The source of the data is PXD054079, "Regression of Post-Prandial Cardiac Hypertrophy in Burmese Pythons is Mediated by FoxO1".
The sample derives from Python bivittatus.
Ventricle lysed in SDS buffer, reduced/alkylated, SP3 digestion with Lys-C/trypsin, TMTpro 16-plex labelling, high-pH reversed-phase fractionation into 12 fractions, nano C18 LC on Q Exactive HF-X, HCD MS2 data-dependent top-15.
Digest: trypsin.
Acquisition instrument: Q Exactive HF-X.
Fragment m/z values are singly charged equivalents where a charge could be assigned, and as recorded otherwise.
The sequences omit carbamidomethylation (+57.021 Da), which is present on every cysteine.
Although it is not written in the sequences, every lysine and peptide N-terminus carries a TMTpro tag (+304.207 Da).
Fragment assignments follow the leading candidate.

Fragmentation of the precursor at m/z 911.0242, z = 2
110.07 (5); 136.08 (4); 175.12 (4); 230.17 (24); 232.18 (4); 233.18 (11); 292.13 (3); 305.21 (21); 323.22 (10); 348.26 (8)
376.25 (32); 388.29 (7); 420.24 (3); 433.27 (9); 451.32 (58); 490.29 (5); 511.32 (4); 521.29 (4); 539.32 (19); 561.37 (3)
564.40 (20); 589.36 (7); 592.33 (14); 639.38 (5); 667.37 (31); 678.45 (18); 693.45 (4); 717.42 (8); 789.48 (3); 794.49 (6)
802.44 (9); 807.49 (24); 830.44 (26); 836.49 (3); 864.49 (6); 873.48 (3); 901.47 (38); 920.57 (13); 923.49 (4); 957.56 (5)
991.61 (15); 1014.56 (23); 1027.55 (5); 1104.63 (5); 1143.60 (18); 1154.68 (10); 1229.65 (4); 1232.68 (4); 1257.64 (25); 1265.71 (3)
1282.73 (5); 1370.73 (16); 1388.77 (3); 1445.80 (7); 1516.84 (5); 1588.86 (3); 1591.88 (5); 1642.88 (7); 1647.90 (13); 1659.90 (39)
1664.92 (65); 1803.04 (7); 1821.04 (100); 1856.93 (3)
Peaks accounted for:
451.32  y1 +K
564.40  y2 +I
678.45  y3 +N
807.49  y4 +E
920.57  y5 +I
991.61  y6 +A
1154.68  y7 +Y
1282.73  y8 +Q
1445.80  y9 +Y
376.25  b1 +A
539.32  b2 +Y
667.37  b3 +Q
830.44  b4 +Y
901.47  b5 +A
1014.56  b6 +I
1143.60  b7 +E
1257.64  b8 +N
1370.73  b9 +I
789.48  y4-H2O
1265.71  y8-NH3
348.26  a1
511.32  a2
639.38  a3
802.44  a4
873.48  a5
1229.65  a8
1821.04  prec
292.13  internal-YQ
136.08  immonium Y
305.21  whole tag
Proposed sequence: AYQYAIENIK (0.99)
Modifications: only the fixed ones | Elemental formula: C72[13C]14H135N15[15N]4O23 | Calculated mass: 1820.0329 Da | Precursor error: +0.5 ppm | Matched intensity: 64% | Backbone bonds with an ion: 9 of 9 | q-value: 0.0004 | Organism: Python bivittatus | Observed mass: 1820.034 Da | Order taken from the database: none